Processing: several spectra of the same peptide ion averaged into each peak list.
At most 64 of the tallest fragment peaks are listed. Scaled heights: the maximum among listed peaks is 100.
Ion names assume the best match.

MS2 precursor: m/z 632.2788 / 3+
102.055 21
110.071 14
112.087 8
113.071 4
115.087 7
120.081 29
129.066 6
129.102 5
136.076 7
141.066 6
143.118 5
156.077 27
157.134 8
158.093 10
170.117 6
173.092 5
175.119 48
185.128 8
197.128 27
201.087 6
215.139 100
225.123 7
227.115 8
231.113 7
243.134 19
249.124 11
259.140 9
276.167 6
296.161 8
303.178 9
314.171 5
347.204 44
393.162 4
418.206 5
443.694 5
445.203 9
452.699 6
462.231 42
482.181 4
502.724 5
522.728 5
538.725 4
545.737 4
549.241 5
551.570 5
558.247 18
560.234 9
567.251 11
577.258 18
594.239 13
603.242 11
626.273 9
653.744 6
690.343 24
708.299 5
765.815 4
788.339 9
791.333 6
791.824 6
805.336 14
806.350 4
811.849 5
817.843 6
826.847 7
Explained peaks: a1 = 102.055; imm. R-NH3 = 112.087; imm. F = 120.081; internal-LA-CO = 157.134; y1-NH3 = 158.093; internal-AT = 173.092; y1 = 175.119; internal-LA = 185.128; a2 = 215.139; b2-H2O = 225.123; b2 = 243.134; y2-NH3 = 259.140; y2 = 276.167; b3-H2O = 296.161; b3 = 314.171; y3 = 347.204; y4-NH3 = 445.203; y4 = 462.231; y15+++ = 551.570; y5-NH3 = 560.234; y5 = 577.258; precursor-H2O+++ = 626.273; y6 = 690.343; y14++ = 791.333; y14++ 13C = 791.824; y15-H2O++ = 817.843; y15++ = 826.847
Assignment: ELAAFSQFASDLDDATR with a potassium ion in place of a proton (+37.956 Da); the site is not settled
Match probability: 99%
Protein match: ATP synthase subunit alpha (atpA, P0ABB0)
Position in protein: 402-418

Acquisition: Sampled organism(s): Escherichia coli. Fragmentation technique: HCD.